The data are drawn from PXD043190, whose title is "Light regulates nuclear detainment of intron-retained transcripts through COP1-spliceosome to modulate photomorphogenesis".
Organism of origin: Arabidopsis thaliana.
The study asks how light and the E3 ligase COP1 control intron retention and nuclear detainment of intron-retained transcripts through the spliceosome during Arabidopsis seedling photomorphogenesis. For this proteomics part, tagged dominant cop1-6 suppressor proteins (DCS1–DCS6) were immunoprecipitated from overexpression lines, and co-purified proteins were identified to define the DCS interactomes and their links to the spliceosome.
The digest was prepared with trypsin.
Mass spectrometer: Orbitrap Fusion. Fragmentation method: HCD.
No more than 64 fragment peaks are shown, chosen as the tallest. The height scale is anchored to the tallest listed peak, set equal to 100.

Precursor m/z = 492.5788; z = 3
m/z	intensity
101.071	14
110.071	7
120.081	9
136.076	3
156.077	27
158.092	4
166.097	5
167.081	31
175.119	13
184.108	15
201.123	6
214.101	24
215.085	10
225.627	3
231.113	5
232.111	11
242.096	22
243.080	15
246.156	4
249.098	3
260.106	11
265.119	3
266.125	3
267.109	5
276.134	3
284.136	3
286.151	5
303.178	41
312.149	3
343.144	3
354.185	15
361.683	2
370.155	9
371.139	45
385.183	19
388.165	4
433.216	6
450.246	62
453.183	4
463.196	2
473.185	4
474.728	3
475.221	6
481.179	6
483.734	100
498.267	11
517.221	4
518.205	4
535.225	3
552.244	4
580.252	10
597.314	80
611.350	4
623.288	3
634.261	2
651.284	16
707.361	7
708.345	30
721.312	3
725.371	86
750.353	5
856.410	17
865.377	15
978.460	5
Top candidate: GGDNHVAVDLITQH (90%)
Chemical formula: C62H98N20O22; Monoisotopic mass: 1474.7165 Da; Mass error: -1.3 ppm; Matched intensity: 17%; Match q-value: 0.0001; Measured neutral mass: 1474.715 Da; Specificity: one end was not made by the enzyme
Annotated peaks: {"y1": 156.077, "y2": 284.136, "y3": 385.183, "y4": 498.267, "y5": 611.350, "b5": 481.179, "b6": 580.252, "b7": 651.284, "b8": 750.353, "b9": 865.377, "b10": 978.460, "y2-H2O": 266.125, "y2-NH3": 267.109, "b7-NH3": 634.261, "a5": 453.183, "a7": 623.288, "Imm-Q": 101.071, "Imm-H": 110.071}